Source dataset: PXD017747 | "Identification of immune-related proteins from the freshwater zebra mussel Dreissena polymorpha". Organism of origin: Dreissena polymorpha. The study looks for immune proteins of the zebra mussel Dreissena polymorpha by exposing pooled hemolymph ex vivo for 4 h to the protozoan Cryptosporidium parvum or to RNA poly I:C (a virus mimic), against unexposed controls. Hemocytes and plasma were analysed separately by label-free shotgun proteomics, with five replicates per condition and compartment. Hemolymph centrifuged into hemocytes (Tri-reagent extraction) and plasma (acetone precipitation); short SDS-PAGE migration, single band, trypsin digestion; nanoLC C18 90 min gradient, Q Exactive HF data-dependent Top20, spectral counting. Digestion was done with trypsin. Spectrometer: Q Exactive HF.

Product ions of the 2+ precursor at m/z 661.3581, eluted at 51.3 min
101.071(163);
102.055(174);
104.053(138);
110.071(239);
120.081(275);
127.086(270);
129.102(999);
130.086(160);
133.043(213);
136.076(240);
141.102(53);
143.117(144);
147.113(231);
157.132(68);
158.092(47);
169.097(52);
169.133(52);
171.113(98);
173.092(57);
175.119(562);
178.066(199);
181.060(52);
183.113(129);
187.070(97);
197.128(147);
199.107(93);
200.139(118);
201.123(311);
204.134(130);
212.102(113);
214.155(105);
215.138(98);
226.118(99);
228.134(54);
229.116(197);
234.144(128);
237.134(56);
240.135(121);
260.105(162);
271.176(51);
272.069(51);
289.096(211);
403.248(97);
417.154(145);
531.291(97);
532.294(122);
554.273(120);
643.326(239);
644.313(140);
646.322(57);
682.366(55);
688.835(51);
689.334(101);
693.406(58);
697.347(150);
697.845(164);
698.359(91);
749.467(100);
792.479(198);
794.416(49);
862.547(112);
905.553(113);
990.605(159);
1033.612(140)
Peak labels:
175.119	y1 +R
693.406	y5
792.479	y6 +V
905.553	y7 +I
1033.612	y8 +Q
289.096	b2 +C(cam)Q
417.154	b3 +Q
158.092	y1-NH3
271.176	y2-NH3
272.069	b2-NH3
133.043	a1
101.071	immonium Q
136.076	immonium Y
Peptide call: C(cam)QQIVAK(carb)YIR, 85%
Mods: carbamidomethylation on C1 and carbamylation on K7; Intensity explained: 23%; Species: Dreissena polymorpha; Precursor neutral mass: 1320.702 Da; Residues whose order the peaks leave open: C1-Q2, A6-I9